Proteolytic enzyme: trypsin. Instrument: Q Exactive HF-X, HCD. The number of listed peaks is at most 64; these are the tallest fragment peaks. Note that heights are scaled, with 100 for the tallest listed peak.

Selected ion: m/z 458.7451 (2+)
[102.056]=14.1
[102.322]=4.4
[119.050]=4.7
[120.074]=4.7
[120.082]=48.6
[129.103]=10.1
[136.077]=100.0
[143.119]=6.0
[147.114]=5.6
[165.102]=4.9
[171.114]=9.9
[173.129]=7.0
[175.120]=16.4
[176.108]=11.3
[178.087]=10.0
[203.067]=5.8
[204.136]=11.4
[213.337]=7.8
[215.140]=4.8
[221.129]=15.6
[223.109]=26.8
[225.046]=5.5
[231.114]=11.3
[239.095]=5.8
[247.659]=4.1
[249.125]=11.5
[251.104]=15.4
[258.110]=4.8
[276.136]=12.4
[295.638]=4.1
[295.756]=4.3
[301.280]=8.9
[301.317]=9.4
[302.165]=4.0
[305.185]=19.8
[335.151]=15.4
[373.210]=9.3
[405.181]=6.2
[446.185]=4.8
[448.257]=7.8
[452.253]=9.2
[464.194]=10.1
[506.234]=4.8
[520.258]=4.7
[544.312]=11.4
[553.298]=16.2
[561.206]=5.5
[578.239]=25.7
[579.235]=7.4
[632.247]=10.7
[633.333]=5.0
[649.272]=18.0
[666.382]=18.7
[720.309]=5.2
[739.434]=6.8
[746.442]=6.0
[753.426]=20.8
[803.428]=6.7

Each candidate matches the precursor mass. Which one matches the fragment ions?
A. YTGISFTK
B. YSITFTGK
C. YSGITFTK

B: YSITFTGK.

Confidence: very high, 99%
Fragment assignments: 147.114 (y1), 204.136 (y2), 305.185 (y3), 452.253 (y4), 553.298 (y5), 666.382 (y6), 753.426 (y7), 251.104 (b2), 129.103 (y1-H2O), 223.109 (a2), 215.140 (internal IT), 120.082 (Imm-F), 136.077 (Imm-Y)
Another precursor seems to contribute: FTFQEAANEC[Carbamidomethyl]R, charge 3, m/z 458.21; its peaks: 175.120 (y1), 249.125 (b2), 335.151 (y2), 464.194 (y3), 578.239 (y4), 649.272 (y5), 720.309 (y6)